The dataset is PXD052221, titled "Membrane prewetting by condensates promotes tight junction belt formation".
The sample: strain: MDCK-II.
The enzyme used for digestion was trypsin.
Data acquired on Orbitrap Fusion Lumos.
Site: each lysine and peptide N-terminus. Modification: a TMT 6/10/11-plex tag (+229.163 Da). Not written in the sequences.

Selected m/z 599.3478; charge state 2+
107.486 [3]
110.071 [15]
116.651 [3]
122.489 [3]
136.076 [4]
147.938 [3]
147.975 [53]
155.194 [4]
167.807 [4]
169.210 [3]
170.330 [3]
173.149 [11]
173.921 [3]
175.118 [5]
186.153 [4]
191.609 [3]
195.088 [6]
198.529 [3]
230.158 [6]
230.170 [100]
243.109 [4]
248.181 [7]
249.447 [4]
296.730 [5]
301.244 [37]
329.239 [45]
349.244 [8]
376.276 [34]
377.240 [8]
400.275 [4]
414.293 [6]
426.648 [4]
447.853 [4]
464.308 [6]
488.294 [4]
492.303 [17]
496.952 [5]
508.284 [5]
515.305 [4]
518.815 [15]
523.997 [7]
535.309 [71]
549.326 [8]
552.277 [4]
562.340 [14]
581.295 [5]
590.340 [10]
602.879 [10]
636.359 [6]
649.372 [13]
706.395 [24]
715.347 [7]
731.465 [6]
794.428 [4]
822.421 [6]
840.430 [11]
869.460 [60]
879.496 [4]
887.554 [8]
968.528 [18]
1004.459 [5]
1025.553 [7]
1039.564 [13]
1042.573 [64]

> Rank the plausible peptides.
VYGSGEK (98%)

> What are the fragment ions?
136.076 [Y immonium], 230.170 [cleaved tag], 301.244 [a1], 329.239 [b1], 376.276 [y1], 464.308 [a2], 488.294 [y2-NH3], 492.303 [b2], 549.326 [b3], 562.340 [y3], 590.340 [parent-H2O^2], 636.359 [b4], 649.372 [y4], 706.395 [y5], 794.428 [a6], 822.421 [b6], 869.460 [y6]

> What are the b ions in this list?
b1, b2, b3, b4 and b6.

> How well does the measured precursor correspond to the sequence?
Since the calculated m/z is 599.3476, the error works out to +0.3 ppm.